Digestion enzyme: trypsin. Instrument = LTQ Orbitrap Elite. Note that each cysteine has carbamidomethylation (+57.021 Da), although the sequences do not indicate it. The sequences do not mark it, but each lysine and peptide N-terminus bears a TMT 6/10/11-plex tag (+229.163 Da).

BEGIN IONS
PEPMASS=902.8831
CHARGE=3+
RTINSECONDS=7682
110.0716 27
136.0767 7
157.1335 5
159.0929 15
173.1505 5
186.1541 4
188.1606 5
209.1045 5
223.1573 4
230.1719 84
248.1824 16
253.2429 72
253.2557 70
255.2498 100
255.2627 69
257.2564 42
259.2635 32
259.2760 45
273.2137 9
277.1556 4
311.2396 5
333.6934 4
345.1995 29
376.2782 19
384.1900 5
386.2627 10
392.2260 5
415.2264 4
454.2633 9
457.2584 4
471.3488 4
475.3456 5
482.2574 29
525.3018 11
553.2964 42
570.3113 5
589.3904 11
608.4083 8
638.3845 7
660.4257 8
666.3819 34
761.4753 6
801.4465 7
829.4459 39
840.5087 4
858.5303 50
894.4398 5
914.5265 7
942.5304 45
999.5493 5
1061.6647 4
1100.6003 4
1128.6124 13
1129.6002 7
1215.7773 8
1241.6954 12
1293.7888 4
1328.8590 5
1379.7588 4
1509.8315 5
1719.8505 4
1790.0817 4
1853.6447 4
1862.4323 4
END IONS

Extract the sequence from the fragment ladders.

Precursor m/z 902.8831 at 3+ works out to 2705.627 Da neutral mass.

y ions read from the C-terminal end; the starting point is water plus a proton (19.018):
y1 376.2782: +357.2604 = K(+229.16)
y2 475.3456: +99.0674 = V
y3 589.3904: +114.0448 = N
y4 660.4257: +71.0353 = A
y5 761.4753: +101.0496 = T
y6 858.5303: +97.0550 = P
MH+ - last y ion: 1848.10 = residues not identified by this step

Reading from the N-terminal end, the b series starts at a proton (1.007):
b1 345.1995: +344.1922 = D with the terminal +229.16
b2 482.2574: +137.0579 = H
b3 553.2964: +71.0390 = A
b4 666.3819: +113.0855 = L/I
b5 829.4459: +163.0640 = Y
b6 942.5304: +113.0845 = L/I
b7 1128.6124: +186.0820 = W
b8 1241.6954: +113.0830 = L/I

Across the two ladders, b 1241.6954 to the complement of y 858.5303: 607.42 = residues not identified by this step

Partial sequence: DHALYLWL{607.42}PTANVK. Read L as L or I.

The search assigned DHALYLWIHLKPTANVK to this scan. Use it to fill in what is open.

HLK(tmt) accounts for the 607.42 gap (calc. 607.401).
Whole peptide: calculated 2705.599 Da, measured 2705.627.

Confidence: 99%
Peak assignments:
110.07: immonium H
136.08: immonium Y
159.09: immonium W
230.17: cleaved tag
333.69: b4^2
345.20: b1
376.28: y1
384.19: internal PTAN
415.23: b5^2
454.26: a2
475.35: y2
482.26: b2
525.30: a3
553.30: b3
589.39: y3
608.41: internal HLK
638.38: a4
660.43: y4
666.38: b4
761.48: y5
801.45: a5
829.45: b5
858.53: y6
942.53: b6
1128.61: b7
1241.70: b8